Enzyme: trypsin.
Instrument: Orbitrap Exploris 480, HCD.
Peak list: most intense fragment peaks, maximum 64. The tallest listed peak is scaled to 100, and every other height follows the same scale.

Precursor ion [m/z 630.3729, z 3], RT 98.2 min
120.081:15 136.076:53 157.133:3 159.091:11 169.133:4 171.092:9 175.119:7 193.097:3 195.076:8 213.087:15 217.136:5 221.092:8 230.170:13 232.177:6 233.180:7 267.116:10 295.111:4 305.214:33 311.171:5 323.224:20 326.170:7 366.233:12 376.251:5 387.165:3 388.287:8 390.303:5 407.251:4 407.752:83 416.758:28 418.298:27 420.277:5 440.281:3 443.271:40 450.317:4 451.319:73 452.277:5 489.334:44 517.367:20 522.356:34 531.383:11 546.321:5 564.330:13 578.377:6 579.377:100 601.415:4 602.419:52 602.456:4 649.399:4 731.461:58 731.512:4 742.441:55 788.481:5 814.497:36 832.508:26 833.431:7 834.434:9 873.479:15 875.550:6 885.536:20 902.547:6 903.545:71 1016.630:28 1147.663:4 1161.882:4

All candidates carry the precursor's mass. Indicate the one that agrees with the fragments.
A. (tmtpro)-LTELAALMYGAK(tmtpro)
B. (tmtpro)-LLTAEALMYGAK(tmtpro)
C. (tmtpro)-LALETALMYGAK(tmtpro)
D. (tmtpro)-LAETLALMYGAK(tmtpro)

C, that is, (tmtpro)-LALETALMYGAK(tmtpro).

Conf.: 0.99
Peak annotations: 136.076 (Imm-Y), 193.097 (internal YG-CO), 221.092 (internal YG), 267.116 (internal MY-CO), 295.111 (internal MY), 305.214 (cleaved tag), 390.303 (a1), 418.298 (b1), 451.319 (y1), 489.334 (b2), 522.356 (y2), 579.377 (y3), 602.419 (b3), 731.461 (b4), 742.441 (y4), 814.497 (b5-H2O), 832.508 (b5), 873.479 (y5), 875.550 (a6), 885.536 (b6-H2O), 903.545 (b6), 1016.630 (b7), 1147.663 (b8)